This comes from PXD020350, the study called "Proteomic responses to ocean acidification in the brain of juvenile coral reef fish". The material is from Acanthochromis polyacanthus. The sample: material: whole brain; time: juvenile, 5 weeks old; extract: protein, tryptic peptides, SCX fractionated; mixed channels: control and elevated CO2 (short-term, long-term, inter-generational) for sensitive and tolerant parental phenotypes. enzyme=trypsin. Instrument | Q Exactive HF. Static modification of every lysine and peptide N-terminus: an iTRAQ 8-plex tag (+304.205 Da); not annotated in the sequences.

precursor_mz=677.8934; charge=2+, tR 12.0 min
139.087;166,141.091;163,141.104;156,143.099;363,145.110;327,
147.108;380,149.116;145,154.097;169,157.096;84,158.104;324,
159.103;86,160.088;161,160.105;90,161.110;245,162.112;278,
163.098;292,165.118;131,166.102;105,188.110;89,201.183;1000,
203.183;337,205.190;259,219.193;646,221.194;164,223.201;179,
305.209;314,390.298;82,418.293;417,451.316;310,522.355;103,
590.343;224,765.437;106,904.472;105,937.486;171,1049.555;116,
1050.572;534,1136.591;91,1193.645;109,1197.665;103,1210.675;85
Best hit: IGDENAK 95%
Modifications: only the fixed ones; Calculated mass: 1353.7714 Da; Error: +0.7 ppm; Explained intensity: 20%; Backbone bonds with an ion: 4 of 6; From protein: Carbonic anhydrase (A0A3Q1FGY0); Location: 149-155; Taxon: Acanthochromis polyacanthus; Observed mass: 1353.772 Da
Assigned peaks:
| m/z | ion |
|---|---|
| 305.21 | tag ion |
| 390.30 | a1 |
| 418.29 | b1 |
| 451.32 | y1 |
| 522.36 | y2 |
| 590.34 | b3 |
| 765.44 | y4 |
| 904.47 | b6 |
| 937.49 | y6 |